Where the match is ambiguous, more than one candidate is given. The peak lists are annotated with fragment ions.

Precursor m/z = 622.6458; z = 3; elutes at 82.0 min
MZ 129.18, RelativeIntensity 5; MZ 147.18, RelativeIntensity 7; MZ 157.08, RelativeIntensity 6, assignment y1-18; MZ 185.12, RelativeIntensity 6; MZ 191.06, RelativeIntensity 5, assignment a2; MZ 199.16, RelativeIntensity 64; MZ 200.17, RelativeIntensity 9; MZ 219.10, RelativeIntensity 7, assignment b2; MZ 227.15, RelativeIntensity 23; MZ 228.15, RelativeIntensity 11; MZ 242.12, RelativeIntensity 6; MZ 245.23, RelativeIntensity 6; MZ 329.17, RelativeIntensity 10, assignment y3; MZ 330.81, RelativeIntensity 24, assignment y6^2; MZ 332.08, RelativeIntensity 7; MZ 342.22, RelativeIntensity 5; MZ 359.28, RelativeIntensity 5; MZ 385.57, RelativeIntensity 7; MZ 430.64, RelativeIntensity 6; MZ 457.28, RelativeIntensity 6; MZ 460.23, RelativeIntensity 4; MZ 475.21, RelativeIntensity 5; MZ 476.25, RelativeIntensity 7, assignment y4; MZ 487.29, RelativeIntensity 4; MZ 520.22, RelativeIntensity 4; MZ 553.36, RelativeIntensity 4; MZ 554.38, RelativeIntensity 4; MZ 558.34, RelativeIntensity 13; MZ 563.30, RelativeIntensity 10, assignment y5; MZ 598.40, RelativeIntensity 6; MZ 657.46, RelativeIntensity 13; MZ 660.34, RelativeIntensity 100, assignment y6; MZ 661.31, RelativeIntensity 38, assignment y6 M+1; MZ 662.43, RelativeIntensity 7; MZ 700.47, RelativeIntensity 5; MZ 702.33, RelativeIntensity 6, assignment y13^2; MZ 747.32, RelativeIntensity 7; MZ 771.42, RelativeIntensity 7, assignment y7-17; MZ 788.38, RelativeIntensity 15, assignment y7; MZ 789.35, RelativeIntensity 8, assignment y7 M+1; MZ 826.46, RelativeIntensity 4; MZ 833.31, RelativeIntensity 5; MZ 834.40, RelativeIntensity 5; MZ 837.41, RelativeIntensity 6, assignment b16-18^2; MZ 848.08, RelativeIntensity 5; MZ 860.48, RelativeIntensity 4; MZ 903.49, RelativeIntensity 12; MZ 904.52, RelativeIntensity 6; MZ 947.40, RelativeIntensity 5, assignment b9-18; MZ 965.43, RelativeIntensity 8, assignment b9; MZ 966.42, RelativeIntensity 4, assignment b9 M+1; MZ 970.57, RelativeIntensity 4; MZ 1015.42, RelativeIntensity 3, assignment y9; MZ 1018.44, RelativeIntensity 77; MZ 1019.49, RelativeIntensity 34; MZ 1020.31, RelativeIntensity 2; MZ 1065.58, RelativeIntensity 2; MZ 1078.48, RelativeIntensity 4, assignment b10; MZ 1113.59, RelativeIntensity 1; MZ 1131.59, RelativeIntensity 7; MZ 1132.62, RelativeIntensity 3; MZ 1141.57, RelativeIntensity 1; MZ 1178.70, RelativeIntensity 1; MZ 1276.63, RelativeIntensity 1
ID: MSPFSSTLNLQPSFPGR
Match probability: 99%
Other contenders: none found
Molecular formula: C83H128N22O25S | Calculated mass: 1864.9142 Da | Precursor mass error: +0.8 ppm | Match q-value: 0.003 | Source protein: E3 ubiquitin-protein ligase TRIM9 (Trim9, Q8C7M3) | Organism: Mus musculus | Neutral mass: 1864.916 Da

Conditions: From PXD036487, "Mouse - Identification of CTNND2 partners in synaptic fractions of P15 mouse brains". The sample material stems from Mus musculus. Conditions of this sample: strain: Swiss; material: brain synaptic membrane fraction; time: postnatal day 15. enzyme=trypsin. Measured on Orbitrap Fusion (HCD). The fragment scans are low resolution (about ±0.5 m/z).